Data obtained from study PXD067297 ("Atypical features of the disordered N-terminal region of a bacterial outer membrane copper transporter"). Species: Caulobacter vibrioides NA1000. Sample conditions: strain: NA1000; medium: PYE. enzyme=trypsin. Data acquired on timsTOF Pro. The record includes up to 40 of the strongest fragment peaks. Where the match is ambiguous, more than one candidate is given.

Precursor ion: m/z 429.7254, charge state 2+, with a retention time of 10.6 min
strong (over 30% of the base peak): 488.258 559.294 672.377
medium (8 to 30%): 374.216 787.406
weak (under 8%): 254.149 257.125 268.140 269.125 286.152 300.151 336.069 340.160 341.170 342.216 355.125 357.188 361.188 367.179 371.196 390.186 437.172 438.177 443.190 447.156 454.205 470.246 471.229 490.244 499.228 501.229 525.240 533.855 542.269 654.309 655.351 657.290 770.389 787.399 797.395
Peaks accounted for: 374.216 (y3+ +AQR), 488.258 (y4+ +N), 559.294 (y5+ +A), 672.377 (y6+ +L), 787.406 (y7+ +D), 300.151 (b3+ +ADL), 371.196 (b4+ +A), 286.152 (y2-NH3+), 357.188 (y3-NH3+), 470.246 (y4-H2O+), 471.229 (y4-NH3+), 542.269 (y5-NH3+), 655.351 (y6-NH3+), 770.389 (y7-NH3+), 257.125 (internal ANA)
Match: ADLANAQR
Est. probability: 99%
Modifications: none
Calculated monoisotopic mass: 857.4355 Da
Precursor mass error: +0.8 ppm
Taxon: Caulobacter vibrioides
Measured neutral mass: 857.436 Da